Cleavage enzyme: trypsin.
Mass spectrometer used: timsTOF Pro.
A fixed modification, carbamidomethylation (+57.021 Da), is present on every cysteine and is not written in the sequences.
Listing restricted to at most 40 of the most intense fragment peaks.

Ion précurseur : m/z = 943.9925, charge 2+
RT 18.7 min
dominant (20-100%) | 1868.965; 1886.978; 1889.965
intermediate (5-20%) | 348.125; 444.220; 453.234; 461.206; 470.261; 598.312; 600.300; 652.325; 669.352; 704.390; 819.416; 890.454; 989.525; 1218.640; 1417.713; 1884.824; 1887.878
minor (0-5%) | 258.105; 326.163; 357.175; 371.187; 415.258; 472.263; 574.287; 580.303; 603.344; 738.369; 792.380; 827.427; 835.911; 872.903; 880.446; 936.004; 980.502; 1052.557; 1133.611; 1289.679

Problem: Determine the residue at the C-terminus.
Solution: Arginine (R).

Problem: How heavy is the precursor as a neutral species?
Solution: Neutral mass: 1885.970 Da; formula: (m/z − 1.00728) × 2.

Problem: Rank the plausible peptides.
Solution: QELVQASAAVADTDSIIR (firm)

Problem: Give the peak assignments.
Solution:
- 1886.978: precursor
- 890.454: y8
- 652.325: b6-NH3
- 598.312: b5
- 989.525: y9
- 669.352: b6
- 470.261: b4
- 819.416: y7
- 704.390: y6
- 1218.640: y12
- 453.234: b4-NH3
- 1417.713: y14
- 603.344: y5
- 1289.679: y13
- 580.303: b5-H2O
- 827.427: b8
- 371.187: b3
- 980.502: b10-NH3
- 258.105: b2
- 880.446: b9-H2O
- 738.369: b7-H2O
- 357.175: int(AVAD)

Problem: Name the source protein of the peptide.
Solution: FtsX-like permease family protein (Amuc_0334, B2UMW7), residues 260 to 277.

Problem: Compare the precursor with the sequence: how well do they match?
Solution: The expected m/z is 943.9945, making the error -2.2 ppm.

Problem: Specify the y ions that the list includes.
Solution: y5, y6, y7, y8, y9, y12, y13 and y14.